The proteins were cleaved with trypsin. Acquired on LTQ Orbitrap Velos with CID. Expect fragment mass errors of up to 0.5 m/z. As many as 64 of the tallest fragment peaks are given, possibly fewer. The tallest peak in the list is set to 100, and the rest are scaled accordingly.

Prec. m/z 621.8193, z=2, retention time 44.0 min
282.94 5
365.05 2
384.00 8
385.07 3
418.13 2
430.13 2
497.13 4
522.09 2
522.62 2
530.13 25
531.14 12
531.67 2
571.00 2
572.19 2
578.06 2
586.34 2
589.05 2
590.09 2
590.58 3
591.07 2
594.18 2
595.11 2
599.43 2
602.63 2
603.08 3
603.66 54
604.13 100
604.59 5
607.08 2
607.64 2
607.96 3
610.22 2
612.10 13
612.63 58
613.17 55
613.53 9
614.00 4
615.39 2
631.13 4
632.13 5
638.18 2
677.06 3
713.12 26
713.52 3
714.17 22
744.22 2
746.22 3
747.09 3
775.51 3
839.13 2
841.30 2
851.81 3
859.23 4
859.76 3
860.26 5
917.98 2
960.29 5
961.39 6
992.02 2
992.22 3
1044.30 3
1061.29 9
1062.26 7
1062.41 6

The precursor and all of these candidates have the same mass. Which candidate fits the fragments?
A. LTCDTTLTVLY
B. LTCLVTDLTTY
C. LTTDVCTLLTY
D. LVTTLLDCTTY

The answer is LTCLVTDLTTY, option B. b and y ions matched in the spectrum: 2 for A, 11 for B, 6 for C and 6 for D.

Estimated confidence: 99%
Fragment matches: 282.94 (y2) | 384.00 (y3) | 497.13 (y4) | 612.10 (y5) | 713.12 (y6) | 530.13 (b5) | 631.13 (b6) | 746.22 (b7) | 859.23 (b8) | 960.29 (b9) | 1061.29 (b10) | 841.30 (b8-18) | 612.63 (precursor-18^2) | 1062.26 (b10 M+1)